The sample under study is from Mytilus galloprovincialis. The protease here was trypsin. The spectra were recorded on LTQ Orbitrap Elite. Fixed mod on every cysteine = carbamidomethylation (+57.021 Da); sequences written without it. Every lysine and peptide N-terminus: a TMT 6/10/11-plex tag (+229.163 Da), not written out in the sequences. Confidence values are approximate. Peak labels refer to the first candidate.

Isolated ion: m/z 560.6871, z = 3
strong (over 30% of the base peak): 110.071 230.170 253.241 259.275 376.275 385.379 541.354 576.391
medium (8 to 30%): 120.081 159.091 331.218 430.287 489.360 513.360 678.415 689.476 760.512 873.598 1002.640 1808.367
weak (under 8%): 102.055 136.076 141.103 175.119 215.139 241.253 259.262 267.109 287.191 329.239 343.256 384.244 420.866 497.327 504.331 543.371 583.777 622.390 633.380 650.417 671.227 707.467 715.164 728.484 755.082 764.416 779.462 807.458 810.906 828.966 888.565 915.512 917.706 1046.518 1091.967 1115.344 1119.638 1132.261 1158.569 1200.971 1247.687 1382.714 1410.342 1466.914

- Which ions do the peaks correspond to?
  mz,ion
376.275,y1
489.360,y2
576.391,y3
689.476,y4
760.512,y5
873.598,y6
1002.640,y7
331.218,b1
541.354,b3
678.415,b4
807.458,b5
513.360,a3
650.417,a4
779.462,a5
267.109,internal-HE
102.055,immonium E
110.071,immonium H
230.170,tag ion

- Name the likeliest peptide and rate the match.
  TPLHELALSIK
Estimated confidence: very strong, 99%

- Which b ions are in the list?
  b1, b3, b4 and b5.

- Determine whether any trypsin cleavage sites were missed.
  Missed cleavages: none.

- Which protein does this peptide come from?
  RNA helicase (MGAL_10B012786, A0A8B6BKC1), residues 526 to 536.